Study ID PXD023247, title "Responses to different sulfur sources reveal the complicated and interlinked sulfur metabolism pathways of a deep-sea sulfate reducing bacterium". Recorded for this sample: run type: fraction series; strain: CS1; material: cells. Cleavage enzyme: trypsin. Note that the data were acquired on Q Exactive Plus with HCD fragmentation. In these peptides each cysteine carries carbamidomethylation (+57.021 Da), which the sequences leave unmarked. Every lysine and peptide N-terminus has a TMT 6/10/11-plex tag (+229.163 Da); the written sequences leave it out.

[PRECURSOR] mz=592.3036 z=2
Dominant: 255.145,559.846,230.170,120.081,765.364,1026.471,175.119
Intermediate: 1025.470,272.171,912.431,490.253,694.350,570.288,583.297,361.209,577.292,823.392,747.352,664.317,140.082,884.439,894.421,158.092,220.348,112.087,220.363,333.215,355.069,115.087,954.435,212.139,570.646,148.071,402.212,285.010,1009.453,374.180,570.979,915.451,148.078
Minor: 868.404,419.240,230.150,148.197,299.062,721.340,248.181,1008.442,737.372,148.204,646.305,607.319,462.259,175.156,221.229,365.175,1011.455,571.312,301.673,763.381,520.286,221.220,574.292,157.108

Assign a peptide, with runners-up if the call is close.
MESSTFPR
Estimated probability: 0.99
Close rivals: n/a

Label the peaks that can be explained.
| m/z | ion |
|---|---|
| 112.09 | immonium R-NH3 |
| 120.08 | immonium F |
| 157.11 | y1-H2O |
| 158.09 | y1-NH3 |
| 175.12 | y1 |
| 230.17 | whole tag |
| 255.15 | y2-NH3 |
| 272.17 | y2 |
| 333.22 | a1 |
| 361.21 | b1 |
| 402.21 | y3-NH3 |
| 419.24 | y3 |
| 462.26 | a2 |
| 490.25 | b2 |
| 520.29 | y4 |
| 583.30 | p-H2O^2+ |
| 607.32 | y5 |
| 646.31 | b4-H2O |
| 664.32 | b4 |
| 694.35 | y6 |
| 737.37 | a5 |
| 747.35 | b5-H2O |
| 765.36 | b5 |
| 823.39 | y7 |
| 884.44 | a6 |
| 894.42 | b6-H2O |
| 912.43 | b6 |

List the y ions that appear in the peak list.
y1, y2, y3, y4, y5, y6 and y7.